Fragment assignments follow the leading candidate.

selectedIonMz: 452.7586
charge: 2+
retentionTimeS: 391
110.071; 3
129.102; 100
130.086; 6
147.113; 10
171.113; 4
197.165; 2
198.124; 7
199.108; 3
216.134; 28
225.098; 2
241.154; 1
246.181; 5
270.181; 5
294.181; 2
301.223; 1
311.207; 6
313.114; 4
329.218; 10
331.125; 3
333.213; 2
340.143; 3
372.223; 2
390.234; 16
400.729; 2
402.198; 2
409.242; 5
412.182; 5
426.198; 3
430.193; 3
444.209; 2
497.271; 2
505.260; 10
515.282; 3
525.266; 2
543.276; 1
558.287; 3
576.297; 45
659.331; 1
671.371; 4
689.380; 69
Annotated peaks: 147.113 -> y1, 246.181 -> y2, 333.213 -> y3, 390.234 -> y4, 505.260 -> y5, 576.297 -> y6, 689.380 -> y7, 409.242 -> y8²⁺, 216.134 -> b2, 329.218 -> b3, 515.282 -> b5, 659.331 -> b7, 129.102 -> y1-H2O, 130.086 -> y1-NH3, 372.223 -> y4-H2O, 558.287 -> y6-H2O, 671.371 -> y7-H2O, 400.729 -> y8-NH3²⁺, 198.124 -> b2-H2O, 199.108 -> b2-NH3, 311.207 -> b3-H2O, 497.271 -> b5-H2O, 301.223 -> a3, 331.125 -> internal-ADGS
Likeliest peptide: SKIADGSVK [high]
PTMs: none
Error: +0.1 ppm
Matched intensity: 89%
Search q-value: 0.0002

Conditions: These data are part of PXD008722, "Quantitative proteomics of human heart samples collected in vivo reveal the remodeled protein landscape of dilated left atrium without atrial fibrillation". This one is from Homo sapiens. The sample: material: right atrium biopsy; clinical group: mitral valve regurgitation; fraction: 9. Proteins were digested with trypsin. Acquired on Q Exactive with HCD.